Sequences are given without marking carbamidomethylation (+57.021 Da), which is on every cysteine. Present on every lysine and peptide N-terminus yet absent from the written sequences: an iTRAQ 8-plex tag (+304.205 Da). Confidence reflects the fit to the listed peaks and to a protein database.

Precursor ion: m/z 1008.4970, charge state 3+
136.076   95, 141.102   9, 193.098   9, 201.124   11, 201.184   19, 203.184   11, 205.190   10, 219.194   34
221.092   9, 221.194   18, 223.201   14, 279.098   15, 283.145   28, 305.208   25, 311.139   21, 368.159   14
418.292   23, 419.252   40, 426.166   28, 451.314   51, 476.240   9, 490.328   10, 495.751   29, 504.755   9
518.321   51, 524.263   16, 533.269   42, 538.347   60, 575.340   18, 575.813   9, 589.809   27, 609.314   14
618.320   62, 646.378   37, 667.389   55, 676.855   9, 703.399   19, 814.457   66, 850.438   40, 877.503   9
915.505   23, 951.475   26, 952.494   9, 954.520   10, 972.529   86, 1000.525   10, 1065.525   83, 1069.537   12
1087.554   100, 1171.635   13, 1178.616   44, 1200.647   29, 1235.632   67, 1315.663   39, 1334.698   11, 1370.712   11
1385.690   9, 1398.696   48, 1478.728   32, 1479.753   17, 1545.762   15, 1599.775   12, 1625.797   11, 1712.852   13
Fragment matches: y1 451.314, y2 538.347, y3 667.389, y4 814.457, y5 915.505, y6 972.529, y7 1087.554, y8 1200.647, y9 1315.663, y10 1478.728, y11 1625.797, b1 419.252, b2 518.321, b3 575.340, b4 646.378, b5 703.399, b6 850.438, b7 951.475, b9 1065.525, b10 1178.616, b11 1235.632, b12 1398.696, b13 1545.762, y6-H2O 954.520, y7-H2O 1069.537, b11-CH4SO 1171.635, b12-CH4SO 1334.698, a2 490.328, internal-GY-CO 193.098, internal-GY 221.092, internal-YD 279.098, internal-YF-CO 283.145, internal-YF 311.139, internal-GYF 368.159, internal-FYD 426.166, immonium Y 136.076
Peptide matches:
1. NVGAGM[Oxidation]TGGLGYFYDIDGTFESK: firm, 99%
Calculated monoisotopic mass: 3022.4844 Da
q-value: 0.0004
From protein: Glutamate synthase subunit alpha (PTTT1_LOCUS3076, A0A8J9RYG8)
Location: 423-445

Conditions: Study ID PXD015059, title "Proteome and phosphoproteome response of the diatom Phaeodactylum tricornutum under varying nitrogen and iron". Species: Phaeodactylum tricornutum. Recorded for this sample: material: cells. The protease used was trypsin. Acquisition instrument: LTQ Orbitrap Velos.